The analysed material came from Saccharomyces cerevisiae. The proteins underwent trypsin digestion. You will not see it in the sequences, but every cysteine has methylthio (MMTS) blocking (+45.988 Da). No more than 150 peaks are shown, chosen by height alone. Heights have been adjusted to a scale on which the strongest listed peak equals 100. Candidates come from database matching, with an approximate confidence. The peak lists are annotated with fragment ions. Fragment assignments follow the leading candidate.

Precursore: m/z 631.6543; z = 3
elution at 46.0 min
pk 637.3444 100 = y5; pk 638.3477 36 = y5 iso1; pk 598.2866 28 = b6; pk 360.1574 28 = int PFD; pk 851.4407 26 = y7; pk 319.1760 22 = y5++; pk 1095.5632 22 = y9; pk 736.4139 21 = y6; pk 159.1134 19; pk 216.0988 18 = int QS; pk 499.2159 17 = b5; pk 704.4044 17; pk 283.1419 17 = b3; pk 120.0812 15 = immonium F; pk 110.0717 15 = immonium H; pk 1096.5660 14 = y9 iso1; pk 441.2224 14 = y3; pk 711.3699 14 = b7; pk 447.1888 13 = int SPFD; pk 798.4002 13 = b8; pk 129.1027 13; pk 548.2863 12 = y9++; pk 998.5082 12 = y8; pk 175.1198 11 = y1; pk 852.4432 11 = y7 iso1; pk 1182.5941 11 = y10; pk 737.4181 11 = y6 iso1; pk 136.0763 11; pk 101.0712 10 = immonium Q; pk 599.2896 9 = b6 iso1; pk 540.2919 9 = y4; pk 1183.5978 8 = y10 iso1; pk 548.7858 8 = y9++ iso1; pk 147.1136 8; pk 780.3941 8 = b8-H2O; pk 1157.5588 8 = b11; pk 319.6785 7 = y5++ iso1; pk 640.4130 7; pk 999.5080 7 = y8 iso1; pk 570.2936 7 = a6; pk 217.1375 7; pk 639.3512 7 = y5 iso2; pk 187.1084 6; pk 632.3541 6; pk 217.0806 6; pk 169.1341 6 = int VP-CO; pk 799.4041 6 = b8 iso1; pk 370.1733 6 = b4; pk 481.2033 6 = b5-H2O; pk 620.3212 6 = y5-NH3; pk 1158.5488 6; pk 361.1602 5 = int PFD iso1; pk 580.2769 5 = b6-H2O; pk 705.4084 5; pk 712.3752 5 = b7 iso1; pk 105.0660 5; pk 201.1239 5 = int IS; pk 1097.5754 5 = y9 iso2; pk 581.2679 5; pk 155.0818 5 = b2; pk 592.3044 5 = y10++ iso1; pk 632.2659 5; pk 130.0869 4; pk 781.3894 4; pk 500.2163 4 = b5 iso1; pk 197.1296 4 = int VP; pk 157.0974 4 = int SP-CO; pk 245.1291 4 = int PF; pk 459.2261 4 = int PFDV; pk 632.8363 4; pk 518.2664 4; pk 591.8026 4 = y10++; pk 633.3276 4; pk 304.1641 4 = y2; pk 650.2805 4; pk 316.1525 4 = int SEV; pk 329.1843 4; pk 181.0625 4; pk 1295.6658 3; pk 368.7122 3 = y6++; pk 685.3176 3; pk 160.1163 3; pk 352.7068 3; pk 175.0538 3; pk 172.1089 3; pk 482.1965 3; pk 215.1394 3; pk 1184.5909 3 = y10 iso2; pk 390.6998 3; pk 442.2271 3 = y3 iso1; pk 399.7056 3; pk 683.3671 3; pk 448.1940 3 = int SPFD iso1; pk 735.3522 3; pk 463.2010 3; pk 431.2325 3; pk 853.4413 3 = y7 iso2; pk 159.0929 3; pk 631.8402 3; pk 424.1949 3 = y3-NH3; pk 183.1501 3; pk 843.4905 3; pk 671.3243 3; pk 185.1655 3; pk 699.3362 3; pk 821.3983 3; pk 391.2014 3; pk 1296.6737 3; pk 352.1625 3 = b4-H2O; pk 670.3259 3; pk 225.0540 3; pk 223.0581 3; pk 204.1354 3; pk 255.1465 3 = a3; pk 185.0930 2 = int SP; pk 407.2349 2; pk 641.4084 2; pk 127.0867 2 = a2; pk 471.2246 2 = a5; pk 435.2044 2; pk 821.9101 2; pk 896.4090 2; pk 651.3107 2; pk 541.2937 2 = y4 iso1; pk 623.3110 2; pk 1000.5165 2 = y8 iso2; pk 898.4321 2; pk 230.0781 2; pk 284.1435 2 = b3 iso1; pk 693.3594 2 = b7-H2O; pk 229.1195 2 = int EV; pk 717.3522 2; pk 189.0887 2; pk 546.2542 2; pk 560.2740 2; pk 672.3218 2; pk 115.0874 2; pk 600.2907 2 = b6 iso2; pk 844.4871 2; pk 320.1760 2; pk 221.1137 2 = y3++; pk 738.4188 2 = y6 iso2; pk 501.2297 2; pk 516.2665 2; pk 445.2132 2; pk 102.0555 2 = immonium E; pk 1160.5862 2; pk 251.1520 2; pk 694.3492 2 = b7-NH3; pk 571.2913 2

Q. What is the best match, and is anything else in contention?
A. PGQSEVISPFDVPVHER
Assignment confidence: 99%
Close rivals: none in contention

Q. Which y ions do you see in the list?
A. y1, y2, y3, y4, y5, y6, y7, y8, y9 and y10.

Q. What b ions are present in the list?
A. b2, b3, b4, b5, b6, b7, b8 and b11.